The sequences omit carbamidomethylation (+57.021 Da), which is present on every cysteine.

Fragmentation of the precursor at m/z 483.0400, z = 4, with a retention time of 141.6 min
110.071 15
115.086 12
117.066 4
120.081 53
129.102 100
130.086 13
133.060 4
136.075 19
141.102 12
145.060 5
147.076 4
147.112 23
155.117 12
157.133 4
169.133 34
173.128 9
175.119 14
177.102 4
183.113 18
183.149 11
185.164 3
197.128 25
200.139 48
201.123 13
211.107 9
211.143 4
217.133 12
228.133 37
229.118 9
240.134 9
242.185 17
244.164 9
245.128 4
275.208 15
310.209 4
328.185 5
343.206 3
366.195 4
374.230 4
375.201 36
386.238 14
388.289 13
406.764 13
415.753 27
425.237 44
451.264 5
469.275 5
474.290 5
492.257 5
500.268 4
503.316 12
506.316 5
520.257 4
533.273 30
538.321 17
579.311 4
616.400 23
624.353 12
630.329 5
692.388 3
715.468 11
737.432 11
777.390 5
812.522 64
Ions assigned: 147.112 = y1 +K | 275.208 = y2 +K | 388.289 = y3 +I | 503.316 = y4 +D | 616.400 = y5 +L | 715.468 = y6 +V | 812.522 = y7 +P | 406.764 = y7^2 | 145.060 = b2 +GS | 386.238 = b4 +IK | 533.273 = b5 +M(+15.99) | 630.329 = b6 +P | 777.390 = b7 +F | 129.102 = y1-H2O | 130.086 = y1-NH3 | 240.134 = b3-H2O | 469.275 = b5-CH4SO | 117.066 = a2 | 310.209 = internal IPV | 328.185 = internal VLD | 375.201 = internal FIN | 425.237 = internal PVLD | 520.257 = internal KM(+15.99)PF | 538.321 = internal PVLDI | 120.081 = imm F
Peptide call: GSIKM(+15.99)PFINIPVLDIKK
Confidence: 0.90
Alternative assignments: none found
PTMs: oxidation on M5
Molecular formula: C90H153N21O23S
Theoretical neutral mass: 1928.1169 Da
Precursor error: +7.2 ppm
Intensity explained: 54%
Species: Homo sapiens
Measured neutral mass: 1928.131 Da
Residues the ladder does not order: G1-S2, I3-K4, I8-I10

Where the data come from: The sample analysed here came from Homo sapiens. Sample conditions: material: primary fibroblasts; treatment: untreated control; extract: cytoplasmic fraction; method: LC-MS/MS data-dependent, Q Exactive, label-free. Cleavage enzyme: trypsin. Fragmentation type: HCD.